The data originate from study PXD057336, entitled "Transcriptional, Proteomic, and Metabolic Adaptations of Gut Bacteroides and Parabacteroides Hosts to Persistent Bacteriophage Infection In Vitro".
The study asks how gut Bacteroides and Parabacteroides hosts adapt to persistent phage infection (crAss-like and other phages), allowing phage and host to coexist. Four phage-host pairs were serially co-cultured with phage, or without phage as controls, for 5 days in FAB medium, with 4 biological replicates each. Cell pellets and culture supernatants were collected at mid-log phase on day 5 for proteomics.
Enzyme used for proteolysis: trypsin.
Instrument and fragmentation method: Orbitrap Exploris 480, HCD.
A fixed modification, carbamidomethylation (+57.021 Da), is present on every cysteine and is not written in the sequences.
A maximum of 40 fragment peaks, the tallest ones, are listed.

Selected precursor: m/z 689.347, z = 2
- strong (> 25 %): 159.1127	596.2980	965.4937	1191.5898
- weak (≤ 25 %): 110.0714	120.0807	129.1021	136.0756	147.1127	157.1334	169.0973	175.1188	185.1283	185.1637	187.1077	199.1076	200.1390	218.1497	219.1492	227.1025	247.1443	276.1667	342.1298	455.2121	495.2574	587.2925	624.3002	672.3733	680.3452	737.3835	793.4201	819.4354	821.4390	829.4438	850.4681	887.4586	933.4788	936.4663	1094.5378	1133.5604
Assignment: SVPEDLLENYAK - 0.99
Matched intensity: 76%; Bonds covered: 9 of 11; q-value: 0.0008; Specificity: one end was not made by the enzyme
Assignments:
y1	147.11
y2	218.15
y4	495.26
y5	624.30
y6	737.38
y7	850.47
y8	965.49
y9	1094.54
y10	1191.59
y10(2+)	596.30
b2	187.11
y1-H2O	129.10
y2-H2O	200.14
y10-H2O(2+)	587.29
b2-H2O	169.10
a2	159.11
precursor-H2O(2+)	680.35
int. PE-CO	199.11
int. PE	227.10
int. PED	342.13
int. PEDL	455.21
imm Y	136.08